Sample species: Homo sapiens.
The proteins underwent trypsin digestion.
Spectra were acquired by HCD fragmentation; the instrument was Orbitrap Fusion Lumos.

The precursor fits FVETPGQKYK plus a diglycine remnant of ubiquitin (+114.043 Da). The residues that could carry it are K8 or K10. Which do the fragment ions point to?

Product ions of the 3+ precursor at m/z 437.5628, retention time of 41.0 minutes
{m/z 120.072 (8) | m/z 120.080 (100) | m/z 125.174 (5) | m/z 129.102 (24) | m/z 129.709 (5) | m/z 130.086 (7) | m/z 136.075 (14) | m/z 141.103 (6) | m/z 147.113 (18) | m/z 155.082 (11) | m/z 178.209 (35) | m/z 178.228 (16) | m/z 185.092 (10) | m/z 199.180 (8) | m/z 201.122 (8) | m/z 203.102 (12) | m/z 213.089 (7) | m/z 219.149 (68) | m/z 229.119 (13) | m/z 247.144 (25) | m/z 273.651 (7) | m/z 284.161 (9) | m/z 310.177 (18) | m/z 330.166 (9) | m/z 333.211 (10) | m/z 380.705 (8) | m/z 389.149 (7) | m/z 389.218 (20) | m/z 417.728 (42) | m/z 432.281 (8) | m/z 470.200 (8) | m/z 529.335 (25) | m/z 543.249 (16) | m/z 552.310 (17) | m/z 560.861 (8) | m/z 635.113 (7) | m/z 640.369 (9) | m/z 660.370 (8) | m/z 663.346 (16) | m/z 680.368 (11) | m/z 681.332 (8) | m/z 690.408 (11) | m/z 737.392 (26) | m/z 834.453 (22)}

Answer: K8 (FVETPGQK[GG]YK). The ions y1 at 147.113 and y2 at 310.177 fit K8 and not K10.

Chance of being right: 0.99
Peak identities:
147.113: y1 +K
310.177: y2 +Y
552.310: y3 +K[GG]
680.368: y4 +Q
737.392: y5 +G
834.453: y6 +P
417.728: y6^2+
247.144: b2 +FV
129.102: y1-H2O
130.086: y1-NH3
663.346: y4-NH3
219.149: a2
155.082: int PG
201.122: int VE-CO
229.119: int VE
330.166: int VET
120.080: imm F
136.075: imm Y